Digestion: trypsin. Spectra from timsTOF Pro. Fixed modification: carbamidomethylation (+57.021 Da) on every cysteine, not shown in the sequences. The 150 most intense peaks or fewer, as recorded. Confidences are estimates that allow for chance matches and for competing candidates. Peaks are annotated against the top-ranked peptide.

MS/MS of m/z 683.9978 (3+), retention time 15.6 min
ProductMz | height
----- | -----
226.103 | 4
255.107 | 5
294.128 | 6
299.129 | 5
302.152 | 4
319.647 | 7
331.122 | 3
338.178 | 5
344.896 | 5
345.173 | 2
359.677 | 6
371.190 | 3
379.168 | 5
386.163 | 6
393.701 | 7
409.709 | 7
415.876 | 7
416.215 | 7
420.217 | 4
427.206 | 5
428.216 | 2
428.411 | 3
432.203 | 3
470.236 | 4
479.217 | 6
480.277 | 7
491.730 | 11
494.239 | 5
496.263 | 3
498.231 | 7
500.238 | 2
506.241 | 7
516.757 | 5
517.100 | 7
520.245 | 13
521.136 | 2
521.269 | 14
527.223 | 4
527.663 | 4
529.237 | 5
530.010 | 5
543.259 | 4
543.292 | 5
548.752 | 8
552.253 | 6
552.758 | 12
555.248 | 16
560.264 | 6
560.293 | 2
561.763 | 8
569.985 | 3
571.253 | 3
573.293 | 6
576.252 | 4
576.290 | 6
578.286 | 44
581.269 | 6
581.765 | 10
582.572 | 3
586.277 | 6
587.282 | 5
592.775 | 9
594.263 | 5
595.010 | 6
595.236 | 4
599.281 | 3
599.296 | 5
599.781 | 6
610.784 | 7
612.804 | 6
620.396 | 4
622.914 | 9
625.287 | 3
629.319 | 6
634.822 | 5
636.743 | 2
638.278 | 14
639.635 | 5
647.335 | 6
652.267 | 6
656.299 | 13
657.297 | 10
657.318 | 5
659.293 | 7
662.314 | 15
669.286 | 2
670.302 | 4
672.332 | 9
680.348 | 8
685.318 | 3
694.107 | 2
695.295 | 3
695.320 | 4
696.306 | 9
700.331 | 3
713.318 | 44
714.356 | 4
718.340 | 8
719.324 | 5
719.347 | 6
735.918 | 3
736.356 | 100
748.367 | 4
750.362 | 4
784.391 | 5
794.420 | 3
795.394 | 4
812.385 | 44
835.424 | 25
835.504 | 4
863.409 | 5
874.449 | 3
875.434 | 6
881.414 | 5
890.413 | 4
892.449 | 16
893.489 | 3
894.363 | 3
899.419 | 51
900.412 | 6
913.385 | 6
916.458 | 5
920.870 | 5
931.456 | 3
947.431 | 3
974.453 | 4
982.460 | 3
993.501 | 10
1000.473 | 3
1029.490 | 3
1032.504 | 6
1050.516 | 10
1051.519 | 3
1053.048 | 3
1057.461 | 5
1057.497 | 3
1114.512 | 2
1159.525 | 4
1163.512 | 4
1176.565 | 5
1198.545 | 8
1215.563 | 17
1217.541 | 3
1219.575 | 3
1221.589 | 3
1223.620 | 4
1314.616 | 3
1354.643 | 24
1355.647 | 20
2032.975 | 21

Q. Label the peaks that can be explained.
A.
y4+: 420.217
y5+ +T: 521.269
y6+ +G: 578.286
y8+ +GT: 736.356
y9+ +V: 835.424
y10+ +G: 892.449
y11+ +T: 993.501
y12+ +G: 1050.516
y13++ +T: 576.290
y17++: 748.367
b5+: 498.231
b6+ +G: 555.248
b7+ +T: 656.299
b8+ +G: 713.318
b9+ +V: 812.385
b10+ +S: 899.419
b11+ +T: 1000.473
b12+ +G: 1057.497
b14+ +TG: 1215.563
b15+ +V: 1314.616
y7-NH3+: 662.314
y8-H2O+: 718.340
y8-NH3+: 719.324
y8-H2O++: 359.677
y9-NH3++: 409.709
y10-H2O+: 874.449
y10-NH3+: 875.434
y12-H2O+: 1032.504
y12-H2O++: 516.757
y14-NH3+: 1221.589
y14-H2O++: 610.784
b4-H2O+: 379.168
b7-H2O+: 638.278
b7-H2O++: 319.647
b8-H2O+: 695.320
b10-H2O+: 881.414
b11-H2O+: 982.460
b11-H2O++: 491.730
b12-H2O++: 520.245
b14-H2O++: 599.281
a5+: 470.236
a9+: 784.391
a12+: 1029.490
int TGVS: 345.173
b7+ isotope: 657.297
y8-H2O+ isotope: 719.347
y12+ isotope: 1051.519

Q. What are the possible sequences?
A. HSATTGTGVSTGTGVGTGTGSTR (firm)

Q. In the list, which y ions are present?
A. y4, y5, y6, y8, y9, y10, y11, y12, y13 and y17.

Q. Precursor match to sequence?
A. Error -0.3 ppm vs. calculated m/z 683.9980.

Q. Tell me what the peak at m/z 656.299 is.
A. For m/z 656.299, the assignment is b7+: the first 7 residues (HSATTGT), charge 1+.